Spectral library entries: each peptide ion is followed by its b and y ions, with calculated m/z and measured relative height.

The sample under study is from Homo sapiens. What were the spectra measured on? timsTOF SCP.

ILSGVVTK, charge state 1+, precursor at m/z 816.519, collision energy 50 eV
248.160	100	y2
314.207	91	b3
347.229	75	y3
371.229	88	b4
446.297	54	y4
470.297	84	b5
503.319	69	y5
569.366	87	b6
590.351	69	y6
670.413	45	b7
703.435	67	y7

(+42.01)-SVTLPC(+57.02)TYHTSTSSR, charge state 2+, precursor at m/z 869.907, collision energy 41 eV
330.166	100	b3
349.183	69	y3
443.250	60	b4
450.231	58	y4
537.263	85	y5
638.310	41	y6
775.369	51	y7
938.433	25	y8
1039.480	57	y9
1101.503	14	b9
1289.583	30	b11
1296.564	78	y11
1409.648	18	y12

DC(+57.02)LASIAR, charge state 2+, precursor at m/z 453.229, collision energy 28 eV
276.065	22	b2
359.240	32	y3
446.272	100	y4
517.309	82	y5
630.393	58	y6

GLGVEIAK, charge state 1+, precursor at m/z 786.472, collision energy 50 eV
218.150	100	y2
327.203	80	b4
331.234	54	y3
456.245	61	b5
460.277	51	y4
559.345	49	y5
569.329	81	b6
616.366	55	y6
640.366	69	b7

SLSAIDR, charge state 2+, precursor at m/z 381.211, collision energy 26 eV
288.155	18	b3
290.146	52	y2
403.230	20	y3
472.277	16	b5
474.267	14	y4
561.299	100	y5
674.383	12	y6

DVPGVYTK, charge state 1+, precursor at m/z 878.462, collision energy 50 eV
248.160	39	y2
312.155	8	b3
369.177	100	b4
411.224	65	y3
468.245	78	b5
510.292	51	y4
567.314	8	y5
631.309	34	b6
664.366	86	y6
732.356	56	b7
763.435	31	y7

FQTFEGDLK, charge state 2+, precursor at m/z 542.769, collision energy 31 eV
260.197	64	y2
276.134	65	b2
375.224	32	y3
432.245	83	y4
561.288	82	y5
653.293	39	b5
708.356	64	y6
809.404	100	y7
937.463	55	y8
938.425	40	b8

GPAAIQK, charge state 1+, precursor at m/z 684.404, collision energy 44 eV
226.119	45	b3
275.171	73	y2
297.156	64	b4
388.255	53	y3
410.240	100	b5
459.293	63	y4
538.298	86	b6
627.382	27	y6